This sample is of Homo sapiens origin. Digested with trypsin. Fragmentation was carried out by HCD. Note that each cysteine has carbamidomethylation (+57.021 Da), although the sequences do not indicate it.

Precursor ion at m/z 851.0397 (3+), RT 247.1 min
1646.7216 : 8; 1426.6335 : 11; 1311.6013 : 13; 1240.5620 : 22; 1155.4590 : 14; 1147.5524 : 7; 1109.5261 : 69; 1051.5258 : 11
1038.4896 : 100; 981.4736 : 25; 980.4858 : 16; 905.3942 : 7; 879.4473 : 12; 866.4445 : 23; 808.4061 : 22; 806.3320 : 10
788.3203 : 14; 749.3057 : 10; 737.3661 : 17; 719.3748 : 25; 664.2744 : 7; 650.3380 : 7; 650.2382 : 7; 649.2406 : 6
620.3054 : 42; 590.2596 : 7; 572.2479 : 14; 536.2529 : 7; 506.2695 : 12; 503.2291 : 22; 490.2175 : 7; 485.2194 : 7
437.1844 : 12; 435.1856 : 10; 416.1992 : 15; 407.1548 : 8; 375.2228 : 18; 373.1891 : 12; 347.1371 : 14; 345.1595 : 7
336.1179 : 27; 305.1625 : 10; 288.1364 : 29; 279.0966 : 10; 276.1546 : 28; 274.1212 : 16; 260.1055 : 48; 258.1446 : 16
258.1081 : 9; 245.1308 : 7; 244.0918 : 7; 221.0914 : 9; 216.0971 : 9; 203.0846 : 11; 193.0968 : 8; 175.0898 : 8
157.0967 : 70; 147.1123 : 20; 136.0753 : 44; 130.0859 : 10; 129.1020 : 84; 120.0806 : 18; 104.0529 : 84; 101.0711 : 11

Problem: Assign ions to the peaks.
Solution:
mz,ion
147.1123,y1
276.1546,y2
375.2228,y3
620.3054,y5
719.3748,y6
866.4445,y7
981.4736,y8
1038.4896,y9
1109.5261,y10
1240.5620,y11
1311.6013,y12
1426.6335,y13
1646.7216,y15
157.0967,b1
288.1364,b2
416.1992,b3
503.2291,b4
590.2596,b5
806.3320,b7
905.3942,b8
130.0859,y1-NH3
258.1446,y2-H2O
485.2194,b4-H2O
572.2479,b5-H2O
788.3203,b7-H2O
129.1020,a1
175.0898,internal AM-CO
193.0968,internal GY-CO
203.0846,internal AM
216.0971,internal QS
221.0914,internal GY
244.0918,internal AGD
260.1055,internal MQ
274.1212,internal AMA
279.0966,internal YD
336.1179,internal GYD
345.1595,internal VNM
347.1371,internal MQS
407.1548,internal GYDA
435.1856,internal VGYD
101.0711,immonium Q
104.0529,immonium M
120.0806,immonium F
136.0753,immonium Y

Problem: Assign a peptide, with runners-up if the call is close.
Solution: [Carbamyl]-IMQSSSEVGYDAMAGDFVNMVEK - confident, 99%

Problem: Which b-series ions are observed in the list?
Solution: b1, b2, b3, b4, b5, b7 and b8.

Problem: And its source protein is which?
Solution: 60 kDa heat shock protein, mitochondrial (HSPD1, P10809), residues 494 to 516.